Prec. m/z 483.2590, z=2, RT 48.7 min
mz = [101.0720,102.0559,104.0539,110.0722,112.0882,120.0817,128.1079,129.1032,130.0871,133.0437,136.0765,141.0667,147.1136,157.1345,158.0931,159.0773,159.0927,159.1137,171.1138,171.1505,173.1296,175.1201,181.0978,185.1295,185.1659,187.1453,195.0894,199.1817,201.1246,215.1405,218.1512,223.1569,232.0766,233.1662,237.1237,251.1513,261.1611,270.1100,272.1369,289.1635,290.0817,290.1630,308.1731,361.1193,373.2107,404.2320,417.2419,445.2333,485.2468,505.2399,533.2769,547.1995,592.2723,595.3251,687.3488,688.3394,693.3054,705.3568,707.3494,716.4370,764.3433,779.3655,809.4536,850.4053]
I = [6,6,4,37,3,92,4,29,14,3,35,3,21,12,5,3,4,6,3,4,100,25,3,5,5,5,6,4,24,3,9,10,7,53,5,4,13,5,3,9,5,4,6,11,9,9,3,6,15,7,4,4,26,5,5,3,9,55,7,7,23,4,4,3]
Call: FILSSENR - very high
Chemical formula: C42H68N12O14
Precursor error: +5.8 ppm
Explained intensity: 36%
Bonds covered: 5 of 7
Species: Candida albicans
Neutral mass: 964.503 Da
Marked peaks:
Imm-F: 120.08
y6: 705.36
a2: 233.17
y5: 592.27
y1: 175.12
b2: 261.16
y2: 289.16
y4: 505.24
Imm-E: 102.06
y1-NH3: 158.09
y6-H2O: 687.35
y2-NH3: 272.14
Imm-R-NH3: 112.09
Probably mixed in: SLAC[+57.0215]EWAK (2+), giving y1 147.11, b2 201.12, y2 218.15, y3 404.23, y4 533.28, y5 693.31, y6 764.34

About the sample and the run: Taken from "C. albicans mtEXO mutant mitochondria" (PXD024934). Species of origin: Candida albicans. The sample: material: isolated mitochondria; extract: FASP trypsin digest. The digest was prepared with trypsin. For these measurements the instrument was LTQ Orbitrap Elite and fragmentation was done by HCD.